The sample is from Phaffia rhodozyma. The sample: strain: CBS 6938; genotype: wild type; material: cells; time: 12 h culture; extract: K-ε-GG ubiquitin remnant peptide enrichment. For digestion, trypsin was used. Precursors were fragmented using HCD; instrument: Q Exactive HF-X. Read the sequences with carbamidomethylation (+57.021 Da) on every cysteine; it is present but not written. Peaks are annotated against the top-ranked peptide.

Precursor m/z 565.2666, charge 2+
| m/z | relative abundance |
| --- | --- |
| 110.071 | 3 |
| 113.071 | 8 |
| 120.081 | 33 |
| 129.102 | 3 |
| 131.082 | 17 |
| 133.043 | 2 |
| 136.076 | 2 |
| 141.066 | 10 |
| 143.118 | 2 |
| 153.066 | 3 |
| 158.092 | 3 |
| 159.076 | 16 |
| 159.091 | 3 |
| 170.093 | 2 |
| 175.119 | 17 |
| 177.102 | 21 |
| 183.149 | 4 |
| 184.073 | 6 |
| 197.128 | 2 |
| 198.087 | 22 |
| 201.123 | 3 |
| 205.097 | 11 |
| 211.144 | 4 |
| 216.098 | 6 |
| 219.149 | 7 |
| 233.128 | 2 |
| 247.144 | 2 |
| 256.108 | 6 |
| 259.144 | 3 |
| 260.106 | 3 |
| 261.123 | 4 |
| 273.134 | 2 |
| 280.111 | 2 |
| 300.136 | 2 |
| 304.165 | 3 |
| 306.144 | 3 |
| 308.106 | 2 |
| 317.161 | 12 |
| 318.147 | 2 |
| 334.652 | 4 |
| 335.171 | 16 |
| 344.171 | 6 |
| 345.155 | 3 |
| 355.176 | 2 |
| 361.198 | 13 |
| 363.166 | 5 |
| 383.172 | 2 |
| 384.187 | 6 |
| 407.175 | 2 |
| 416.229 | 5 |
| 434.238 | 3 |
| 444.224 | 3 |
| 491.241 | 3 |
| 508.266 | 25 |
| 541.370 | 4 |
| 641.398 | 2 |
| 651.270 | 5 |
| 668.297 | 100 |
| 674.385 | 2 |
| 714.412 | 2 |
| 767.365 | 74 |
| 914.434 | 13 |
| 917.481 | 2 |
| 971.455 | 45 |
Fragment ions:
175.119 y1 +R
361.198 y2 +W
508.266 y3 +F
668.297 y4 +C
334.652 y4^2+
767.365 y5 +V
384.187 y5^2+
914.434 y6 +F
971.455 y7 +G
159.076 b2 +GT
216.098 b3 +G
363.166 b4 +F
158.092 y1-NH3
344.171 y2-NH3
491.241 y3-NH3
651.270 y4-NH3
141.066 b2-H2O
198.087 b3-H2O
345.155 b4-H2O
444.224 b5-H2O
131.082 a2
335.171 a4
177.102 internal GF-CO
205.097 internal GF
219.149 internal FV-CO
247.144 internal FV
260.106 internal VC
280.111 internal CF-CO
304.165 internal GFV
306.144 internal TGF
308.106 internal CF
407.175 internal FVC
120.081 immonium F
133.043 immonium C(cam)
159.091 immonium W
Best match: GTGFVCFWR, 99%
Modified residues: only the fixed ones; Formula: C53H72N14O12S; Intensity explained: 84%; Backbone bonds with an ion: 7 of 8; Source protein: Nucleolar protein fibrillarin NOP77 (RRM superfamily) (A0A0F7SQP4); Location: 452-460; Organism: Phaffia rhodozyma; Order not fixed by the main ion series: G1-T2